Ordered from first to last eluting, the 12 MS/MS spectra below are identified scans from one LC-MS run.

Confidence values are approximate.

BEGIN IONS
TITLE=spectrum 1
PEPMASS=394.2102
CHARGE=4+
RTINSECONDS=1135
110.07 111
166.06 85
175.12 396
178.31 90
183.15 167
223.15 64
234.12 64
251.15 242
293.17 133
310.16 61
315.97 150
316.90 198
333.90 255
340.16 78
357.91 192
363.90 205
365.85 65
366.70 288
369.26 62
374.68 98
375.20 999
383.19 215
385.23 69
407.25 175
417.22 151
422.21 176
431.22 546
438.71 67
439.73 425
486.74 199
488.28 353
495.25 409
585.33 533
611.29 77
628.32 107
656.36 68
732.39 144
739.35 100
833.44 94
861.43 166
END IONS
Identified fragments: immonium H at 110.07 | y1+ at 175.12 | a2+ at 223.15 | b2+ at 251.15 | y5++ at 293.17 | b7++ at 366.70 | y3+ at 375.20 | b3+ at 407.25 | b8-H2O++ at 422.21 | b8++ at 431.22 | b9-NH3++ at 486.74 | y4+ at 488.28 | b9++ at 495.25 | y5+ at 585.33 | b7+ at 732.39 | a8+ at 833.44 | b8+ at 861.43
ID: LHRPGGNEQPIAER
Match confidence: 0.99
Share of listed intensity explained: 62%
Observed mass: 1572.812 Da

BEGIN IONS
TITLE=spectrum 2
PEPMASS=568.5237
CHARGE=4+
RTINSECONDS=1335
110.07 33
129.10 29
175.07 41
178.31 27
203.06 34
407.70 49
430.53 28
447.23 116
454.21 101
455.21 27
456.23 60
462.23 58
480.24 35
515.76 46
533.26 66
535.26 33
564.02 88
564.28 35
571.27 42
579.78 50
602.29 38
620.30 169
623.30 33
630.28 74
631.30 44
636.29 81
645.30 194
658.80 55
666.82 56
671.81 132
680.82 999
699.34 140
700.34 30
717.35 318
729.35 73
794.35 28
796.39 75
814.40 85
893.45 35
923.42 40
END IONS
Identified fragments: immonium H at 110.07 | y1-H2O+ at 129.10 | a2+ at 175.07 | b2+ at 203.06 | y8++ at 407.70 | b12+++ at 430.53 | y9-H2O++ at 447.23 | b13+++ at 454.21 | y9++ at 456.23 | y4+ at 462.23 | y5+ at 533.26 | precursor-H2O++++ at 564.02 | precursor-H2O++++ isotope at 564.28 | y6-H2O+ at 602.29 | y6+ at 620.30 | b12-H2O++ at 636.29 | b12++ at 645.30 | b13-H2O++ at 671.81 | b13++ at 680.82 | y7-H2O+ at 699.34 | y7+ at 717.35 | b14++ at 729.35 | y8-H2O+ at 796.39 | y8+ at 814.40 | y9-H2O+ at 893.45 | b9+ at 923.42
ID: DSQGAEHVVHTQAPPPSASNNK
Match confidence: 0.90
Share of listed intensity explained: 84%
Observed mass: 2270.066 Da

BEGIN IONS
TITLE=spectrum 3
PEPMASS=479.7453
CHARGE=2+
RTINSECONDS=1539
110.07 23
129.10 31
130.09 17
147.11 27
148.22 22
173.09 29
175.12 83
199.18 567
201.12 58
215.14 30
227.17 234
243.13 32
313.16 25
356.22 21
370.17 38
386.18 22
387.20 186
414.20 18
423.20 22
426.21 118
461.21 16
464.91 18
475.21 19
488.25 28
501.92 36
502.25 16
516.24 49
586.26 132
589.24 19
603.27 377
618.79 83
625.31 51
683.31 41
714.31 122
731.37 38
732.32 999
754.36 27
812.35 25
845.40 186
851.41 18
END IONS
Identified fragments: y1+ at 175.12 | a2+ at 199.18 | internal LE-CO at 215.14 | b2+ at 227.17 | internal LE at 243.13 | b3+ at 356.22 | y3-NH3+ at 370.17 | y3+ at 387.20 | y7-H2O++ at 414.20 | y7++ at 423.20 | y4+ at 516.24 | y5+ at 603.27 | y6-H2O+ at 714.31 | y6+ at 732.32 | y7+ at 845.40
ID: LLESEPDR
Match confidence: 0.99
Share of listed intensity explained: 76%
Observed mass: 957.476 Da

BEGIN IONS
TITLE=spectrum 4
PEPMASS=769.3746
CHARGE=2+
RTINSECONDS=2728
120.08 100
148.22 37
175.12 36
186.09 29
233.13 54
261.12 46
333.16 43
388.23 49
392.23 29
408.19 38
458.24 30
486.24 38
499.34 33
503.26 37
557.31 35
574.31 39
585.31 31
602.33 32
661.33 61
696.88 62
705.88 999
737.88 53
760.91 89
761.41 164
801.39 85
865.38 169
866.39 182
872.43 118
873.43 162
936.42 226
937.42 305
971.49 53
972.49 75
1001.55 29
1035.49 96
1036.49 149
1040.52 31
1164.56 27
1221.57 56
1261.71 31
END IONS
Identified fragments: immonium F at 120.08 | y1+ at 175.12 | internal FGQ at 333.16 | y4+ at 388.23 | b5-NH3+ at 486.24 | b5+ at 503.26 | b6-NH3+ at 585.31 | b6+ at 602.33 | y7+ at 661.33 | y9-CH4SO+ at 801.39 | y9+ at 865.38 | y9+ isotope at 866.39 | y10-CH4SO+ at 872.43 | y10+ at 936.42 | y11-CH4SO+ at 971.49 | y11+ at 1035.49
ID: LGFGQVAGM[Oxidation]SGEAAAR
Match confidence: 0.90
Share of listed intensity explained: 34%
Observed mass: 1536.735 Da

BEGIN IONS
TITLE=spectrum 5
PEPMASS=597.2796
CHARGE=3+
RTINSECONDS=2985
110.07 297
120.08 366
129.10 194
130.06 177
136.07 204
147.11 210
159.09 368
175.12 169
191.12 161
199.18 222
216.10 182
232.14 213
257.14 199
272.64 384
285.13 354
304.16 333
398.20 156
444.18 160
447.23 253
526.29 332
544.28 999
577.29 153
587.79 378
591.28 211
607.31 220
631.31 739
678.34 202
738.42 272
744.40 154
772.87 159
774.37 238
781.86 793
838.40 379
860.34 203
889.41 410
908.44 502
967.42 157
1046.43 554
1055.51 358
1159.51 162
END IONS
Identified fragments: immonium W at 159.09 | y1+ at 175.12 | internal TGG at 216.10 | y2+ at 232.14 | y6++ at 272.64 | internal RDDG at 444.18 | y5+ at 447.23 | y6+ at 544.28 | precursor-H2O+++ at 591.28 | y7+ at 631.31 | y8+ at 744.40 | b7+ at 860.34 | b8+ at 1046.43 | b9+ at 1159.51
ID: WTERDDGWLSPTGGGR
Match confidence: 0.90
Share of listed intensity explained: 39%
Observed mass: 1788.817 Da

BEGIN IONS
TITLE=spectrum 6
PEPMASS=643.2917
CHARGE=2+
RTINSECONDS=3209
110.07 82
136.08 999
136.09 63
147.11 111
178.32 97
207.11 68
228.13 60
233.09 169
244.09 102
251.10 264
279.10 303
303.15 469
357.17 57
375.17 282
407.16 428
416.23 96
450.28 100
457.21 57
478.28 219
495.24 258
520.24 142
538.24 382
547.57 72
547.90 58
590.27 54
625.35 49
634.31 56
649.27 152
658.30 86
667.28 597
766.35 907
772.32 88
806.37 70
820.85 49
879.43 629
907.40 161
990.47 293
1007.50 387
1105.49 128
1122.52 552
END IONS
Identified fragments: immonium Y at 136.08 | y1+ at 147.11 | internal DQ at 244.09 | a2+ at 251.10 | b2+ at 279.10 | y2+ at 375.17 | b3+ at 407.16 | y7-H2O++ at 495.24 | b4+ at 520.24 | y3+ at 538.24 | y4-H2O+ at 649.27 | y4+ at 667.28 | y5+ at 766.35 | y6+ at 879.43 | y7-NH3+ at 990.47 | y7+ at 1007.50 | y8-NH3+ at 1105.49 | y8+ at 1122.52
ID: YDQLVEYC[Nethylmaleimide]K
Match confidence: 0.99
Share of listed intensity explained: 75%
Observed mass: 1284.569 Da

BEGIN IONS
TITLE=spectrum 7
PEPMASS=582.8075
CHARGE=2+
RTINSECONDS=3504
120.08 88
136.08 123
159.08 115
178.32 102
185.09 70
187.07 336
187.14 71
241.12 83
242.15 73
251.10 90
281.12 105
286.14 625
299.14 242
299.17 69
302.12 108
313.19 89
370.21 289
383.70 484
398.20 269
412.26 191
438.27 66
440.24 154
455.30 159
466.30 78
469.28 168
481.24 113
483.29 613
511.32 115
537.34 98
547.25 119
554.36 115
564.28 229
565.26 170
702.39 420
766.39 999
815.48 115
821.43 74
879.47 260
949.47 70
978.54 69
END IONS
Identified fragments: immonium Y at 136.08 | a2+ at 159.08 | b2+ at 187.07 | b3+ at 286.14 | y6++ at 383.70 | y7++ at 440.24 | y6-CH4SO+ at 702.39 | y6+ at 766.39 | y7-CH4SO+ at 815.48 | y7+ at 879.47 | y8+ at 978.54
ID: DAVLPM[Oxidation]YALR
Match confidence: 0.90
Share of listed intensity explained: 47%
Observed mass: 1163.600 Da

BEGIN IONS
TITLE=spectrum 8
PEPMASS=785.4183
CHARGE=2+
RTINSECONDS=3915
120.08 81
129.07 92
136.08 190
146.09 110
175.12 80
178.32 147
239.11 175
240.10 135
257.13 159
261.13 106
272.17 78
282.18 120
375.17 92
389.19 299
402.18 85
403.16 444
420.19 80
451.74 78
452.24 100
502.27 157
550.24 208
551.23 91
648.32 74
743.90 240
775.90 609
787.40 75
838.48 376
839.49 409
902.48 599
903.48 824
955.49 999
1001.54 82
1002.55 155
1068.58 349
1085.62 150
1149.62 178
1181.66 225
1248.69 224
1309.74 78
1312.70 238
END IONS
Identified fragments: y1+ at 175.12 | b2+ at 261.13 | y2+ at 272.17 | internal LPA at 282.18 | b3+ at 389.19 | b4+ at 502.27 | y7+ at 787.40 | y9+ at 955.49 | y10+ at 1068.58 | y11+ at 1181.66
ID: M[Oxidation]LQILPATAEDVPR
Match confidence: 0.99
Share of listed intensity explained: 28%
Observed mass: 1568.822 Da

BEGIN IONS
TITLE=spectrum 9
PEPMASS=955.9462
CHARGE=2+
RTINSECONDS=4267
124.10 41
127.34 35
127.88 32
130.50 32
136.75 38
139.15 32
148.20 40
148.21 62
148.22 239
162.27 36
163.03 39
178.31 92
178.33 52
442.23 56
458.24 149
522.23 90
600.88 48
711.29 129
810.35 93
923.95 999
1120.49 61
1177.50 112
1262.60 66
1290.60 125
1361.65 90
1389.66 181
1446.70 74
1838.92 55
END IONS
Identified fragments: y5-CH4SO+ at 458.24 | y5+ at 522.23 | b5+ at 711.29 | b6+ at 810.35 | precursor-CH4SO++ at 923.95 | b8+ at 1120.49 | b9+ at 1177.50 | a10+ at 1262.60 | b10+ at 1290.60 | b11+ at 1389.66 | b12+ at 1446.70
ID: C[Nethylmaleimide]RNPDVFYGLVGGNM[Oxidation]K
Match confidence: 0.90
Share of listed intensity explained: 67%
Observed mass: 1909.878 Da

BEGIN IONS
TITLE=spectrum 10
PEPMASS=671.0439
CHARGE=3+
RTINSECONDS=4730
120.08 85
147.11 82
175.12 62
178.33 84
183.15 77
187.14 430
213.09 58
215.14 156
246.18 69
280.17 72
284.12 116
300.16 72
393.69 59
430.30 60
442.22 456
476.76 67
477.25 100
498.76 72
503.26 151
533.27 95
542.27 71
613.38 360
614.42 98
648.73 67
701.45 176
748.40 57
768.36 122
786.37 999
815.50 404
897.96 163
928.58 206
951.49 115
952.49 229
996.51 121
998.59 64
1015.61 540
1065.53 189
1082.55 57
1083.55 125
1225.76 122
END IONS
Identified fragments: y1+ at 147.11 | internal DP at 213.09 | y2+ at 246.18 | internal PAD at 284.12 | b8++ at 393.69 | y4+ at 430.30 | b9++ at 442.22 | b10++ at 498.76 | b5+ at 503.26 | b11-H2O++ at 533.27 | b11++ at 542.27 | y12++ at 613.38 | y6+ at 614.42 | y7+ at 701.45 | b8-H2O+ at 768.36 | b8+ at 786.37 | y8+ at 815.50 | y9+ at 928.58 | b10+ at 996.51 | y10-NH3+ at 998.59 | y10+ at 1015.61 | b11-H2O+ at 1065.53 | b11+ at 1083.55 | y12+ at 1225.76
ID: RATSSPADPLSLNSALALVK
Match confidence: 0.99
Share of listed intensity explained: 72%
Observed mass: 2010.110 Da

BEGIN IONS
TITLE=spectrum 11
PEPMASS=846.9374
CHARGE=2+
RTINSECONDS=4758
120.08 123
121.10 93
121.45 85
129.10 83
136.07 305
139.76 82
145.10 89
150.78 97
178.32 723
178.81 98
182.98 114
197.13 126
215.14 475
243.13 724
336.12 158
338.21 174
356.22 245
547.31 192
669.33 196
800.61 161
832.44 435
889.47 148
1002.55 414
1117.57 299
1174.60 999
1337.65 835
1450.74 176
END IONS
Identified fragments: y1-H2O+ at 129.10 | immonium Y at 136.07 | a2+ at 215.14 | b2+ at 243.13 | internal YGD at 336.12 | b3-H2O+ at 338.21 | b3+ at 356.22 | y5+ at 547.31 | y13++ at 669.33 | y8+ at 832.44 | y10+ at 1002.55 | y11+ at 1117.57 | y12+ at 1174.60 | y13+ at 1337.65 | y14+ at 1450.74
ID: EIIYGDGLGDISEALK
Match confidence: 0.90
Share of listed intensity explained: 75%
Observed mass: 1691.860 Da

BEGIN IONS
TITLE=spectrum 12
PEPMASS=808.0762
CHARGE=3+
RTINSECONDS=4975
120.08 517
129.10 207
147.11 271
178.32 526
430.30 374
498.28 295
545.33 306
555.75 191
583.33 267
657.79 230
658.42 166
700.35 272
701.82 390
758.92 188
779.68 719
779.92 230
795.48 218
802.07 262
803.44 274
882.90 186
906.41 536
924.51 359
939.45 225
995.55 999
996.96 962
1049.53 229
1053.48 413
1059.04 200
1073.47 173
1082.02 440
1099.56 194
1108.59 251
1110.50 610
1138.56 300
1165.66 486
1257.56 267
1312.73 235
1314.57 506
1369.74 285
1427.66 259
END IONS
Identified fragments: immonium F at 120.08 | y1-H2O+ at 129.10 | y1+ at 147.11 | y4+ at 430.30 | y9++ at 498.28 | y5+ at 545.33 | b10++ at 555.75 | y11++ at 583.33 | b12++ at 657.79 | y6+ at 658.42 | y14++ at 758.92 | y7+ at 795.48 | precursor-H2O+++ at 802.07 | b16++ at 882.90 | b8+ at 906.41 | y8+ at 924.51 | b17++ at 939.45 | y9+ at 995.55 | b18++ at 996.96 | b9+ at 1053.48 | b20++ at 1082.02 | b10+ at 1110.50 | b21++ at 1138.56 | y11+ at 1165.66 | b11+ at 1257.56 | y12+ at 1312.73 | b12+ at 1314.57 | y13+ at 1369.74 | b13+ at 1427.66
ID: RNFSETGNFGFGIAEHIDLGIK
Match confidence: 0.99
Share of listed intensity explained: 75%
Observed mass: 2421.207 Da

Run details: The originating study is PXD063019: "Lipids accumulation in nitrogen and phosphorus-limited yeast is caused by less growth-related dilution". Organisms in this study: Yarrowia lipolytica and Rhodotorula toruloides. The sample: strain: IFO0880; material: cells; method: label-free data-dependent acquisition, Orbitrap Fusion Lumos. Digestion of the proteins employed trypsin. Note that fragmentation was by HCD.